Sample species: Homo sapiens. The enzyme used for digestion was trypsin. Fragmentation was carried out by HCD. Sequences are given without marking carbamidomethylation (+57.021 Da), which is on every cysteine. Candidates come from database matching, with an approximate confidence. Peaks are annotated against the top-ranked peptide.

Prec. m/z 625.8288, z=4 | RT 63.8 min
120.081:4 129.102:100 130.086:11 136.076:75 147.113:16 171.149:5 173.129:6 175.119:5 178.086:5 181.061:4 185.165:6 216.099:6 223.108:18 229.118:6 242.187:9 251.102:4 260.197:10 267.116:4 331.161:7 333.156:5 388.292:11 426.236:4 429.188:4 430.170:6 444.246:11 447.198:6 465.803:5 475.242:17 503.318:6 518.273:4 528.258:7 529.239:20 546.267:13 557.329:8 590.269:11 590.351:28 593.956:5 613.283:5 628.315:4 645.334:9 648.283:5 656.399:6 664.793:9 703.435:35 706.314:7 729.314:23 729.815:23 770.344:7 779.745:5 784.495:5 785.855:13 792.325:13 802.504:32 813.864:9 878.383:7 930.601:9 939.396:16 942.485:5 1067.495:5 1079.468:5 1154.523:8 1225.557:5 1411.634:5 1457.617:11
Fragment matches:
- 147.113: y(1) +K
- 260.197: y(2) +L
- 388.292: y(3) +K
- 503.318: y(4) +D
- 590.351: y(5) +S
- 703.435: y(6) +L
- 802.504: y(7) +V
- 930.601: y(8) +K
- 465.803: y(8)^2+
- 779.745: y(19)^3+
- 251.102: b(2) +YS
- 664.793: b(10)^2+
- 1457.617: b(11) +E
- 729.314: b(11)^2+
- 785.855: b(12)^2+ +I
- 129.102: y(1)-H2O
- 130.086: y(1)-NH3
- 242.187: y(2)-H2O
- 784.495: y(7)-H2O
- 223.108: a(2)
- 216.099: internal SQ
- 331.161: internal SDK
- 444.246: internal LSDK
- 136.076: Y immonium
- 729.815: b(11)^2+ isotope
Potential peptides:
#1 YSQKEDRYEEEIKVLSDKLK, probability 99%
Mods: none
Mass error: +0.2 ppm
Explained intensity: 64%
Backbone bonds with an ion: 12 of 19
Protein match: Tropomyosin alpha-1 chain (TPM1, P09493)
Observed mass: 2499.286 Da
Order not shown by the fragments: Q3-E10